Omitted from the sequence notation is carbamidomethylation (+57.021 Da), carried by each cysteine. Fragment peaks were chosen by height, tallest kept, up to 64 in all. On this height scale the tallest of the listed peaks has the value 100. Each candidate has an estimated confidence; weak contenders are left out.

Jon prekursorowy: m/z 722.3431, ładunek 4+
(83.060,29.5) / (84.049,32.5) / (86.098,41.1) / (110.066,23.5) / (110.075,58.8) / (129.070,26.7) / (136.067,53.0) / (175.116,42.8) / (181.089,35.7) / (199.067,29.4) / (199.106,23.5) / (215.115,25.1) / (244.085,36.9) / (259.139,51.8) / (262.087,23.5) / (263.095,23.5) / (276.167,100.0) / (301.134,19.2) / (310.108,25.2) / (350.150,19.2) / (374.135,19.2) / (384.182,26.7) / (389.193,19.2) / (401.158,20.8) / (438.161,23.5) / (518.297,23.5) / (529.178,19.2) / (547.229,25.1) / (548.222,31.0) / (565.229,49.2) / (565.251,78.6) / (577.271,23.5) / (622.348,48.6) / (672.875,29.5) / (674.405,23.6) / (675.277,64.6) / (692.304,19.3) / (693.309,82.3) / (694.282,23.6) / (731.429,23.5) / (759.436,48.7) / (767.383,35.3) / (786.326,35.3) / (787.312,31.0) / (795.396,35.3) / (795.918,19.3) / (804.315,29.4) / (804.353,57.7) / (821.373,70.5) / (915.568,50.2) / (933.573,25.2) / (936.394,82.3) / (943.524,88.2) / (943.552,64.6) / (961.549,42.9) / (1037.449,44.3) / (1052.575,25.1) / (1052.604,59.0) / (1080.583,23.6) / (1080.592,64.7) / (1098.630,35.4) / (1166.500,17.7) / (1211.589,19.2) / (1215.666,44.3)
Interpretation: EPIPVRPTAHYTMGGIETDQQCETR (90%)
PTMs: only the fixed ones | Monoisotopic mass: 2885.3436 Da | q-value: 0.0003 | Observed mass: 2885.343 Da | Residues whose order the peaks leave open: E1-A9, Y11-I16, C22-E23
Fragment assignments:
86.10 → imm. L/I
110.08 → imm. H
175.12 → y1
199.11 → a2
259.14 → y2-NH3
276.17 → y2
301.13 → int(HY)
518.30 → b5-H2O
547.23 → y4-H2O
548.22 → y4-NH3
565.25 → y4
622.35 → b11-H2O++
672.88 → b12-H2O++
674.41 → b6-H2O
675.28 → y5-H2O
693.31 → y5
767.38 → b14-NH3++
795.40 → b15-H2O++
804.32 → y6-NH3
804.35 → y14-H2O++
821.37 → y6
936.39 → y7
943.52 → b9-H2O
961.55 → b9
1037.45 → y8
1080.59 → b10-H2O
1098.63 → b10
1166.50 → y9

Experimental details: Organism(s): Klebsiella pneumoniae. Sample details: extract: phosphopeptide enrichment. The digest was prepared with trypsin. Spectrometer: TripleTOF 5600.